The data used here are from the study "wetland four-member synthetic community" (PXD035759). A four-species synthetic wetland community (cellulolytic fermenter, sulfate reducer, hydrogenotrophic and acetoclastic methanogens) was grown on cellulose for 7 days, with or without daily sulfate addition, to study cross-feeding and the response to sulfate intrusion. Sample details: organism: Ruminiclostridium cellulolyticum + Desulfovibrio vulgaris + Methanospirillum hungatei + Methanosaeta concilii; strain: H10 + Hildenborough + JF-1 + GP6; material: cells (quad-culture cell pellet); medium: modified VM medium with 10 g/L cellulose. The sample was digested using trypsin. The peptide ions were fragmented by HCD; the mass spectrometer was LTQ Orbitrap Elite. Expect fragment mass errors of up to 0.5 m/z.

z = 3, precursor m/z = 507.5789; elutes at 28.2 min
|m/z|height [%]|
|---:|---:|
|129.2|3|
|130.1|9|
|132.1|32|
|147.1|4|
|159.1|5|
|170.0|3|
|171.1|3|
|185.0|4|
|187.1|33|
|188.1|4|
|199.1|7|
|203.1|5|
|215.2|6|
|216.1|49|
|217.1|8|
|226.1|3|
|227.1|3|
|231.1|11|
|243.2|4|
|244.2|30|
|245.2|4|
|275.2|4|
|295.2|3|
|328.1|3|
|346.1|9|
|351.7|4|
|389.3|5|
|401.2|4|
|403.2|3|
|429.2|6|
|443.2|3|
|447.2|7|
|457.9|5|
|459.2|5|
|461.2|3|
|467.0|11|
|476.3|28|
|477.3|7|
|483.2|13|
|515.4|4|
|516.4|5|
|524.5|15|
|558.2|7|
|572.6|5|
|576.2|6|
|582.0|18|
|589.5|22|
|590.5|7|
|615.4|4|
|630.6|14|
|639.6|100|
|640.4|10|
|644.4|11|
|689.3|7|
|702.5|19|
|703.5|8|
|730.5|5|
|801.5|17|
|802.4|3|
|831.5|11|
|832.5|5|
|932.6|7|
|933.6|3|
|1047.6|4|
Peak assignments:
- y1-NH3, 130.1
- y1, 147.1
- W immonium, 159.1
- a2, 216.1
- b2-H2O, 226.1
- b2, 244.2
- y2, 275.2
- b6(2+), 346.1
- y6(2+), 351.7
- y3, 389.3
- b7-H2O(2+), 401.2
- y8(2+) or b8(2+), 467.0
- y4, 476.3
- y4 isotope, 477.3
- y9(2+), 524.5
- y10(2+), 582.0
- y5, 589.5
- y5 isotope, 590.5
- y11-H2O(2+), 630.6
- y11(2+), 639.6
- y6, 702.5
- y6 isotope, 703.5
- y7, 831.5
- y7 isotope, 832.5
- y8, 932.6
- y8 isotope, 933.6
- y9, 1047.6
Possible peptides: {"GWDDDTELISNKK": "confident, 99%"}
Mods: none | Formula: C65H101N17O25 | Calculated mass: 1519.7155 Da | Error: -0.4 ppm | Intensity explained: 61% | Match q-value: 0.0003 | Protein match: Outer membrane efflux protein (Ccel_3395, B8I1P8) | Taxon: Ruminiclostridium cellulolyticum